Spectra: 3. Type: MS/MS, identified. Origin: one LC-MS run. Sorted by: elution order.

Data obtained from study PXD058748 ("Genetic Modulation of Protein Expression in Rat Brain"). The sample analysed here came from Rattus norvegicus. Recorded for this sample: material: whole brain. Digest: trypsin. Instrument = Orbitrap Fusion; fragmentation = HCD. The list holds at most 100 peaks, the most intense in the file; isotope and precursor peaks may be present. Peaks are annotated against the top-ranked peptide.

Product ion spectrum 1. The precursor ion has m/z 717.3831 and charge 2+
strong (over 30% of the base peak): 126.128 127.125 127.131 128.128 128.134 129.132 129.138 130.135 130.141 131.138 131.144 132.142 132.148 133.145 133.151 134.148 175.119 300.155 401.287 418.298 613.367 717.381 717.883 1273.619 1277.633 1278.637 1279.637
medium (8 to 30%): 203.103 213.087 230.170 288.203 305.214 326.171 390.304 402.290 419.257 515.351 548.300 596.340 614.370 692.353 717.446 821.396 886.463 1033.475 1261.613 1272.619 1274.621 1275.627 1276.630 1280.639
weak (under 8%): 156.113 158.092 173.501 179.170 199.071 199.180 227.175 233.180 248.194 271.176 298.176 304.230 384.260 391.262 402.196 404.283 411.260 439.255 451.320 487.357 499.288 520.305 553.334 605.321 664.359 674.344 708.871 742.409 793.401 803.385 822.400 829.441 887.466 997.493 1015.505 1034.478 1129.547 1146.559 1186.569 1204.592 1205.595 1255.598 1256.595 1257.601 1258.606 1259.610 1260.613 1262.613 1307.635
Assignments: 126.128 (reporter), 127.125 (reporter), 127.131 (reporter), 128.128 (reporter), 128.134 (reporter), 129.132 (reporter), 129.138 (reporter), 130.135 (reporter), 130.141 (reporter), 131.138 (reporter), 131.144 (reporter), 132.142 (reporter), 132.148 (reporter), 133.145 (reporter), 133.151 (reporter), 134.148 (reporter), 158.092 (y1-NH3), 175.119 (y1), 199.180 (int. LI-CO), 213.087 (int. PD), 227.175 (int. LI), 271.176 (y2-NH3), 288.203 (y2), 305.214 (whole tag), 326.171 (int. PDL), 384.260 (y3-NH3), 391.262 (a1), 401.287 (y3), 402.290 (y3 iso1), 419.257 (b1), 439.255 (int. PDLI), 499.288 (y4-NH3), 520.305 (a2), 548.300 (b2), 596.340 (y5-NH3), 605.321 (b3), 613.367 (y5), 614.370 (y5 iso1), 664.359 (a4), 674.344 (b4-H2O), 692.353 (b4), 708.871 (p-NH3(2+)), 717.381 (p(2+)), 717.883 (p(2+) iso1), 742.409 (y6), 793.401 (a5), 803.385 (b5-H2O), 821.396 (b5), 822.400 (b5 iso1), 829.441 (y7), 886.463 (y8), 887.466 (y8 iso1), 997.493 (y9-H2O), 1015.505 (y9), 1033.475 (b7), 1034.478 (b7 iso1), 1146.559 (b8)
Proposed sequence: [TMTpro]-NEGSEPDLIR
Estimated probability: 99%
Monoisotopic mass: 1432.7483 Da; Share of listed intensity explained: 73%; Bond coverage: 8 of 9

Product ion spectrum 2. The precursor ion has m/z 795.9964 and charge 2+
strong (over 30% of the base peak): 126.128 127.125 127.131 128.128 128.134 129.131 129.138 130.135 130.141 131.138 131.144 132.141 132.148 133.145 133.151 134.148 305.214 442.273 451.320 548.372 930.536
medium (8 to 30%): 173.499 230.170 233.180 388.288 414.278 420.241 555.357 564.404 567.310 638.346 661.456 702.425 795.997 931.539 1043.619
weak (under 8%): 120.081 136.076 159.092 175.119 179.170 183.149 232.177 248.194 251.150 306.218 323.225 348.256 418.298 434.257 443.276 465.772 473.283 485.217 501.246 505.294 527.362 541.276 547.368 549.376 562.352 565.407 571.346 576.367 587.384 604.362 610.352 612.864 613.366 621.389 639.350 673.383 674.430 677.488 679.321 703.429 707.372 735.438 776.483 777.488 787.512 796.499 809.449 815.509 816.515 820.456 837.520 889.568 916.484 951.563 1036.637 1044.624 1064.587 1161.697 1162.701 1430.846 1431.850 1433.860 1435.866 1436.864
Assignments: 120.081 (immonium F), 126.128 (reporter), 127.125 (reporter), 127.131 (reporter), 128.128 (reporter), 128.134 (reporter), 129.131 (reporter), 129.138 (reporter), 130.135 (reporter), 130.141 (reporter), 131.138 (reporter), 131.144 (reporter), 132.141 (reporter), 132.148 (reporter), 133.145 (reporter), 133.151 (reporter), 134.148 (reporter), 305.214 (whole tag), 306.218 (whole tag iso1), 414.278 (a1), 442.273 (b1), 443.276 (b1 iso1), 451.320 (y1), 465.772 (b5(2+)), 527.362 (a2), 548.372 (y2), 549.376 (y2 iso1), 555.357 (b2), 661.456 (y3), 674.430 (a3), 702.425 (b3), 703.429 (b3 iso1), 776.483 (y4), 777.488 (y4 iso1), 787.512 (a4), 795.997 (p(2+)), 796.499 (p(2+) iso1), 815.509 (b4), 816.515 (b4 iso1), 889.568 (y5), 930.536 (b5), 931.539 (b5 iso1), 1036.637 (y6), 1043.619 (b6), 1044.624 (b6 iso1)
Proposed sequence: [TMTpro]-HLFLDLPK[TMTpro]
Estimated probability: 99%
Monoisotopic mass: 1589.9790 Da; Share of listed intensity explained: 83%; Bond coverage: 7 of 7
Likely co-fragmented peptide: [TMTpro]-DFAPGK[TMTpro]PLNC[Carbamidomethyl]IIK[TMTpro] [z=3] - 564.404 (y2), 567.310 (b2), 638.346 (b3), 677.488 (y3), 837.520 (y4), 951.563 (y5), 1161.697 (y7)

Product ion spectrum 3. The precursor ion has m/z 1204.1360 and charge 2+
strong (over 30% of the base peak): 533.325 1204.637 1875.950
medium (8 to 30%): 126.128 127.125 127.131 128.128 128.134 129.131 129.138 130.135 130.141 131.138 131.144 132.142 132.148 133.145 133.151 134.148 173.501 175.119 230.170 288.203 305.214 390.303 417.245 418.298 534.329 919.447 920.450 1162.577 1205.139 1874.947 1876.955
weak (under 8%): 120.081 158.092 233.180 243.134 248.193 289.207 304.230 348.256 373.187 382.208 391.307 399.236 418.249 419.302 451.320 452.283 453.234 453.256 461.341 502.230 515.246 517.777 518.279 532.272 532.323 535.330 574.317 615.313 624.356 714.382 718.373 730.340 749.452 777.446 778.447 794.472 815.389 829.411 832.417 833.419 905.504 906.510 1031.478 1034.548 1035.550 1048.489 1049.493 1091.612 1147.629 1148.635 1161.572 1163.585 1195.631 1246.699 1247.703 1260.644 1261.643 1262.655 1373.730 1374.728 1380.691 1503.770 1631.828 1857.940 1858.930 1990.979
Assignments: 120.081 (immonium F), 126.128 (reporter), 127.125 (reporter), 127.131 (reporter), 128.128 (reporter), 128.134 (reporter), 129.131 (reporter), 129.138 (reporter), 130.135 (reporter), 130.141 (reporter), 131.138 (reporter), 131.144 (reporter), 132.142 (reporter), 132.148 (reporter), 133.145 (reporter), 133.151 (reporter), 134.148 (reporter), 158.092 (y1-NH3), 175.119 (y1), 243.134 (int. EL), 288.203 (y2), 289.207 (y2 iso1), 305.214 (whole tag), 373.187 (int. PFQ), 390.303 (a1), 391.307 (a1 iso1), 399.236 (y3-H2O), 417.245 (y3), 418.249 (y3 iso1), 418.298 (b1), 419.302 (b1 iso1), 502.230 (int. PFQE), 515.246 (y4-NH3), 532.272 (y4), 533.325 (b2), 534.329 (b2 iso1), 535.330 (b2 iso2), 615.313 (int. PFQEL), 714.382 (int. PFQELV), 718.373 (y6), 749.452 (a4), 777.446 (b4), 778.447 (b4 iso1), 815.389 (y7-NH3), 832.417 (y7), 905.504 (b5), 906.510 (b5 iso1), 919.447 (y8), 920.450 (y8 iso1), 1034.548 (b6), 1035.550 (b6 iso1), 1048.489 (y9), 1049.493 (y9 iso1), 1147.629 (b7), 1148.635 (b7 iso1), 1161.572 (y10), 1162.577 (y10 iso1), 1163.585 (y10 iso2), 1195.631 (p-NH3(2+)), 1246.699 (b8), 1247.703 (b8 iso1), 1260.644 (y11), 1261.643 (y11 iso1), 1262.655 (y11 iso2), 1373.730 (y12), 1874.947 (y16)
Proposed sequence: [TMTpro]-LDPFQELVLESNSVDELR
Estimated probability: 99%
Monoisotopic mass: 2406.2603 Da; Share of listed intensity explained: 79%; Bond coverage: 15 of 17